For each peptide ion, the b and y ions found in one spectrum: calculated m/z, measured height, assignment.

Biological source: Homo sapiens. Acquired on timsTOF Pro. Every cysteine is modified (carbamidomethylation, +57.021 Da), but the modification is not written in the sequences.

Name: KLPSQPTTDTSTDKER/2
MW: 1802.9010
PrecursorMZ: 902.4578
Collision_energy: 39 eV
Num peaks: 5
339.239 145 b3+
432.257 710 y3+
554.330 999 b5+
968.505 329 b9+
1250.586 631 y11+

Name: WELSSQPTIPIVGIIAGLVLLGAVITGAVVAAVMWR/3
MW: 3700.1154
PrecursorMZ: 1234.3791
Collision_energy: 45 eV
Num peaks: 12
492.239 958 y3+
662.344 220 y5+
731.336 459 b6+
733.381 240 y6+
832.450 200 y7+
929.436 500 b8+
1002.555 200 y9+
1042.520 459 b9+
1059.577 999 y10+
1147.195 200 y23++
1351.726 679 b12+
1372.777 419 y13+

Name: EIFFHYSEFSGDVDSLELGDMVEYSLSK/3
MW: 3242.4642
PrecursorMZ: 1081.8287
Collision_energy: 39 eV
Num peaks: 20
434.261 129 y4+
597.324 129 y5+
685.829 423 y12++
726.367 494 y6+
730.312 588 b12++
779.846 646 b13++
825.435 118 y7+
837.360 505 b14++
837.393 270 b6+
937.418 423 b16++
1001.939 752 b17++
1022.475 129 y19++
1053.468 599 b8+
1058.481 999 b18++
1071.503 165 y9+
1128.524 270 y10+
1144.505 129 b20++
1241.608 306 y11+
1370.651 306 y12+
1449.129 635 b25++

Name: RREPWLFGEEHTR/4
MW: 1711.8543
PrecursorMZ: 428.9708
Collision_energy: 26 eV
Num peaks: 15
207.116 636 y3++
276.167 779 y2+
313.210 83 b2+
363.196 394 b5++
413.226 999 y3+
419.738 250 b6++
521.783 204 b8++
542.268 651 y4+
586.304 227 b9++
650.825 401 b10++
671.311 166 y5+
725.384 83 b5+
728.332 386 y6+
875.401 174 y7+
1174.564 280 y9+

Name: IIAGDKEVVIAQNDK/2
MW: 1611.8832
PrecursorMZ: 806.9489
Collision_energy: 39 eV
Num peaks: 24
227.175 398 b2+
262.140 90 y2+
298.213 119 b3+
355.234 145 b4+
376.183 276 y3+
470.261 225 b5+
504.241 257 y4+
575.278 999 y5+
598.356 164 b6+
688.362 334 y6+
727.398 170 b7+
787.431 228 y7+
826.467 353 b8+
886.499 148 y8+
925.535 186 b9+
1015.542 71 y9+
1038.619 80 b10+
1109.656 145 b11+
1143.637 183 y10+
1237.715 71 b12+
1258.664 32 y11+
1315.685 67 y12+
1351.758 71 b13+
1386.722 135 y13+

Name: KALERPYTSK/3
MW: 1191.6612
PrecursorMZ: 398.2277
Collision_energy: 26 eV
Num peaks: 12
234.145 350 y2+
335.193 400 y3+
429.745 749 b7++
442.266 833 b4+
480.269 566 b8++
497.272 833 y8++
532.790 999 y9++
595.309 682 y5+
598.367 749 b5+
751.410 466 y6+
880.452 183 y7+
959.531 633 b8+